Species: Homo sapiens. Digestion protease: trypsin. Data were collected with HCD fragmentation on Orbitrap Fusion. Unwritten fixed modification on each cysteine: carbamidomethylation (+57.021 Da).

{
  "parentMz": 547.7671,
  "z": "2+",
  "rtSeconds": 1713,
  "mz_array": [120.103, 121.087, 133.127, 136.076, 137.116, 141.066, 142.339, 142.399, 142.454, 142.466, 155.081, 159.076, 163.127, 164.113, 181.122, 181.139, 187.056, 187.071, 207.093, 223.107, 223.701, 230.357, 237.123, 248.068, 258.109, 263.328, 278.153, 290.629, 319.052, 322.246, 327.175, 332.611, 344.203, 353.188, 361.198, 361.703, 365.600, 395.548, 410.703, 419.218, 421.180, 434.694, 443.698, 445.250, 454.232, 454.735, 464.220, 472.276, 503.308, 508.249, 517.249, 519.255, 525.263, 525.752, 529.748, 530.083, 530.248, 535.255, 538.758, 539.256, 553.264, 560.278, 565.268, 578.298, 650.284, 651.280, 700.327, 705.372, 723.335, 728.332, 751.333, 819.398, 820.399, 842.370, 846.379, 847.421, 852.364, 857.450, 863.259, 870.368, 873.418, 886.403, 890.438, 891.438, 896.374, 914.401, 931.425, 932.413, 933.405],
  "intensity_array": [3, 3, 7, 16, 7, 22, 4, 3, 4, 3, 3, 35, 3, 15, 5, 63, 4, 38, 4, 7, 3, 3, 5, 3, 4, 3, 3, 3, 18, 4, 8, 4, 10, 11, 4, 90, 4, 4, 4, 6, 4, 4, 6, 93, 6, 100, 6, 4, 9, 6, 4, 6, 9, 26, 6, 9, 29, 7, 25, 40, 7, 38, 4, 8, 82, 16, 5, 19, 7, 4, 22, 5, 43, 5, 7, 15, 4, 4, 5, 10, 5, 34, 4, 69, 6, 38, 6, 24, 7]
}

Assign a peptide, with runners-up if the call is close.
GEADR(+6.02)DTYR(+6.02) (0.99)

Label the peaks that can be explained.
136.076 = imm Y | 159.076 = a2 | 163.127 = y1-18 | 164.113 = y1-17 | 181.139 = y1 | 187.071 = b2 | 258.109 = b3 | 278.153 = int DR(+6.02) | 327.175 = y2-17 | 344.203 = y2 | 353.188 = y5-17(2+) | 361.703 = y5(2+) | 410.703 = y6-17(2+) | 419.218 = y6(2+) | 445.250 = y3 | 454.735 = y7(2+) | 464.220 = int ADR(+6.02)D | 517.249 = b5-18 | 519.255 = y8(2+) | 535.255 = b5 | 538.758 = parent-18(2+) | 539.256 = parent-17(2+) | 560.278 = y4 | 650.284 = b6 | 705.372 = y5-17 | 723.335 = a7 | 751.333 = b7 | 820.399 = y6-17 | 886.403 = a8 | 891.438 = y7-17 | 914.401 = b8

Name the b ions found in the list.
b2, b3, b5, b6, b7 and b8.